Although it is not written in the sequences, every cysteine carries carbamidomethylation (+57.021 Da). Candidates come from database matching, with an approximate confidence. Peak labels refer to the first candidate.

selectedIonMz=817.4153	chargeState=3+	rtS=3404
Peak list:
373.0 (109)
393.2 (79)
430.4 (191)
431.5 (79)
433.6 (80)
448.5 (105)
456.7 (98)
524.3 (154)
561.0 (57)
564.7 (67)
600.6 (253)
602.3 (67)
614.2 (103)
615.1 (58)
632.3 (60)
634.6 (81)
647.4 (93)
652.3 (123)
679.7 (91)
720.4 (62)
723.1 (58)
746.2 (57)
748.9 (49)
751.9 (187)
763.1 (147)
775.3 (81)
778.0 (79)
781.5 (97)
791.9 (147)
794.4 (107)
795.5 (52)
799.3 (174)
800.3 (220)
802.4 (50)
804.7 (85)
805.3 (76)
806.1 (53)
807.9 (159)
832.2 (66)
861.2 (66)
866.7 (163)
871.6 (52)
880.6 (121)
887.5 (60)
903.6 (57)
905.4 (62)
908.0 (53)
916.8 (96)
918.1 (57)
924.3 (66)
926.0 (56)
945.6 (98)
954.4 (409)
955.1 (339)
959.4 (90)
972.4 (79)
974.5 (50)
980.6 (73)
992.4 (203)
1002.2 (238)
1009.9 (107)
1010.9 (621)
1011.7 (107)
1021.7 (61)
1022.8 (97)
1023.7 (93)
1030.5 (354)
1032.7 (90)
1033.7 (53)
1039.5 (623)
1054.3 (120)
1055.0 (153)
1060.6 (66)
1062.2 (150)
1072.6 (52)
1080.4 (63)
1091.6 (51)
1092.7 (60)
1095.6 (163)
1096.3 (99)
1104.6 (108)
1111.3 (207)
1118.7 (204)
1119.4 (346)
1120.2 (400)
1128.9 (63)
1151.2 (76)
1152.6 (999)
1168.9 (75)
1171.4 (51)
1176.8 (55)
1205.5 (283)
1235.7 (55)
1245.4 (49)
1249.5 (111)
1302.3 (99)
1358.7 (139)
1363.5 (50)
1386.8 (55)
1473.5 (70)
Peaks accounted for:
430.4 → y4
600.6 → y6
602.3 → b5
926.0 → b16 2+
945.6 → b17-H2O 2+
954.4 → b17 2+
1002.2 → b18-H2O 2+
1010.9 → b18 2+
1030.5 → b19-H2O 2+
1039.5 → b19 2+
1092.7 → y10
1096.3 → b20 2+
1152.6 → b21 2+
1358.7 → b12
Best match: QEQSENLTESVLDFTEGIGIIK (prob. 0.90)
Share of listed intensity explained: 32%
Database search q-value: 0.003
Protein's organism: Anaerotignum neopropionicum
Measured neutral mass: 2449.224 Da
Stretches of unproven order: Q1-E5, N6-L12, D13-E16

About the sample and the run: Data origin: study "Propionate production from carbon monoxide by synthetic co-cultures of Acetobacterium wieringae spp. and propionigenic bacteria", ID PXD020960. Species listed for the study: Acetobacterium wieringae and Anaerotignum neopropionicum DSM 3847. Conditions of this sample: strain: Acetobacterium wieringae strain JM + Anaerotignum neopropionicum DSM 3847; material: cell pellet; treatment: carbon monoxide with 20 mM acetate; medium: basal medium with 1 mM formate, 0.1 g/L yeast extract, 20 mM acetate, CO/N2/CO2 (50:30:20) headspace; time: day 15; extract: SDS lysate, in-gel trypsin digest; fraction: gel slice 1. The digest was prepared with trypsin. Instrument: LTQ Orbitrap; fragmentation: CID. The fragment scans are low resolution (about ±0.5 m/z).